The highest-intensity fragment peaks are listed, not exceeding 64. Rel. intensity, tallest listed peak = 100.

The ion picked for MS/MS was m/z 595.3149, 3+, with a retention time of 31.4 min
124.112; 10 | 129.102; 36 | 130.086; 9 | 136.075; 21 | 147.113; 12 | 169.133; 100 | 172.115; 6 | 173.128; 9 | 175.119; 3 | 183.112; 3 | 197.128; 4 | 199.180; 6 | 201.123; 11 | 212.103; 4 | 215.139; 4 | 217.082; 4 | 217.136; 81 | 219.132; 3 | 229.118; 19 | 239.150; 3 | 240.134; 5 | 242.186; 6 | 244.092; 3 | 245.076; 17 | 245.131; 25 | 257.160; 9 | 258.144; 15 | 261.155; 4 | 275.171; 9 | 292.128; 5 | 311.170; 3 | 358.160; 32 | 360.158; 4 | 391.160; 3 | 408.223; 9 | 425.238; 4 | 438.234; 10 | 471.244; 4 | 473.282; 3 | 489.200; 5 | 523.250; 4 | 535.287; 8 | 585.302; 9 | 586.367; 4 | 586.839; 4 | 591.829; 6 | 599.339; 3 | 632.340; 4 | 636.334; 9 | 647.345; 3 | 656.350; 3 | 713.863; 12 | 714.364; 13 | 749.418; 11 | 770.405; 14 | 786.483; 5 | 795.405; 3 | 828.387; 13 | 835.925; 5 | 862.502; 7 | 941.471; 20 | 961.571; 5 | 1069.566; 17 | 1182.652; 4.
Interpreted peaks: {"129.102": "y1-18", "130.086": "y1-17", "136.075": "imm. Y", "147.113": "y1", "201.123": "ID-28 internal", "217.082": "DE-28 internal", "217.136": "a2", "229.118": "ID internal", "242.186": "IK internal", "244.092": "NE internal", "245.076": "DE internal", "245.131": "b2", "257.160": "y2-18", "258.144": "y2-17", "275.171": "y2", "292.128": "YQ internal", "358.160": "IDE internal", "360.158": "MID internal", "391.160": "NEF internal", "438.234": "y3", "471.244": "y7(2+)", "489.200": "MIDE internal", "535.287": "y8(2+)", "585.302": "y4", "591.829": "y9(2+)", "647.345": "y10-18(2+)", "656.350": "y10(2+)", "713.863": "y11(2+)", "714.364": "y11(2+) 13C", "770.405": "y12(2+)", "828.387": "y6", "835.925": "y13(2+)", "941.471": "y7", "1069.566": "y8", "1182.652": "y9"}
Rank 1: LMIDEIKLNEFYQK
Probability correct: 99%
Alternative assignments: none
Chemical formula: C82H130N18O24S
Error: +0.1 ppm
Backbone bonds with an ion: 12 of 13
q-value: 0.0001
Organism: Acetivibrio thermocellus
Observed mass: 1782.923 Da
Order not fixed by the main ion series: N9-E10

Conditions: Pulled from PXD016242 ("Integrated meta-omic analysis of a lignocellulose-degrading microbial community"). Conditions of this sample: organism: SEM1b microbial consortium (Ruminiclostridium thermocellum, Coprothermobacter proteolyticus, Methanothermobacter thermautotrophicus and others); material: cells from culture; medium: spruce cellulose medium; time: 18 h. The peptides come from proteins digested with trypsin. Precursors were fragmented using HCD; instrument: Q Exactive.